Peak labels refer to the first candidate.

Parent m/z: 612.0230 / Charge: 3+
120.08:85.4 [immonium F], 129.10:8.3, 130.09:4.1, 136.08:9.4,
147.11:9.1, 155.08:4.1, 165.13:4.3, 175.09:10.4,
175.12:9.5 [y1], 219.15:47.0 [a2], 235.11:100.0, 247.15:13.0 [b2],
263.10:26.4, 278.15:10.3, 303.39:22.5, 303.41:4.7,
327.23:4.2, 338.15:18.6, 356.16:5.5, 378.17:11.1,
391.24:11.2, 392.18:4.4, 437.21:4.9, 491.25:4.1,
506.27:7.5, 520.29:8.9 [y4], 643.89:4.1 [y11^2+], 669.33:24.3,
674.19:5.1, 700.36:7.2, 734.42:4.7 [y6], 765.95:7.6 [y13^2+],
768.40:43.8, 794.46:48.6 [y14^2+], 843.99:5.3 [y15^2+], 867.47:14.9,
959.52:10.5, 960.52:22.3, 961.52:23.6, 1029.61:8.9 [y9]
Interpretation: FVGPFTRPVVTIMTLR
P(correct): 0.99
Mods: none; Molecular formula: C86H140N22O20S; Calculated mass: 1833.0335 Da; Precursor error: +7.4 ppm; Bonds covered: 8 of 15; Observed mass: 1833.047 Da

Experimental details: This one is from Drosophila melanogaster. The peptides result from digestion with trypsin. The spectra were recorded with HCD fragmentation.